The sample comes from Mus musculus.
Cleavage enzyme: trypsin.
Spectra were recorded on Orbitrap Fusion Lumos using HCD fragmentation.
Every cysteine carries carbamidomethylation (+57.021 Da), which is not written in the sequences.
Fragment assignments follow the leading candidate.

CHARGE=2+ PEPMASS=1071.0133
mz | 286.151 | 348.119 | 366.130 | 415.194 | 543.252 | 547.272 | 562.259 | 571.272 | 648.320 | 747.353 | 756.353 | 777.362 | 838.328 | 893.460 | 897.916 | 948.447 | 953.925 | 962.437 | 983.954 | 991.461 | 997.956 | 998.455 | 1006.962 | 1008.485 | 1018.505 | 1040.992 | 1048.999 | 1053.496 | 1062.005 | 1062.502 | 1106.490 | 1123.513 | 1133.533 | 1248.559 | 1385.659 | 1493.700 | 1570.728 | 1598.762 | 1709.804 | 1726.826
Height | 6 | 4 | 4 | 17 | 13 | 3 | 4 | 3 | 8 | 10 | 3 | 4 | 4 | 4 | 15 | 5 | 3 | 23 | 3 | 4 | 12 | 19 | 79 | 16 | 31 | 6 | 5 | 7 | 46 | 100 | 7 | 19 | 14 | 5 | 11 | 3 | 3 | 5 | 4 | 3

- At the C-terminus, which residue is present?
  Lysine, i.e. K.

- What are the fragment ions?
  547.272 y5; 648.320 y6 +T; 777.362 y7 +E; 1018.505 y10 +AAV; 1133.533 y11 +D; 1248.559 y12 +D; 1598.762 y15 +PPR; 1726.826 y16 +Q; 286.151 b2 +RE; 415.194 b3 +E; 543.252 b4 +Q; 893.460 b7 +PPR; 1008.485 b8 +D; 1123.513 b9 +D; 562.259 b9^2+; 1493.700 b13; 747.353 b13^2+; 897.916 b16^2+ +TAE; 962.437 b17^2+ +E; 997.956 b18^2+ +A; 1709.804 y16-17; 983.954 y18-18^2+; 991.461 b8-17; 1106.490 b9-17; 953.925 b17-17^2+; 1062.005 p-18^2+; 1062.502 p-17^2+; 998.455 b18^2+ isotope

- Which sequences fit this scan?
  * REEQPPRDDAAVETAEEAK (99%)

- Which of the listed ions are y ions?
  y5, y6, y7, y10, y11, y12, y15 and y16.

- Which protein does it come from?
  Biogenesis of lysosome-related organelles complex 1 subunit 2 (Bloc1s2, Q9CWG9), residues 13 to 31.

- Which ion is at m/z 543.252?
  The ion at m/z 543.252 is b4, corresponding to the first 4 residues (REEQ), charge 1+.

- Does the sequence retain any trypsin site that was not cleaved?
  2 altogether: after R1 and R7.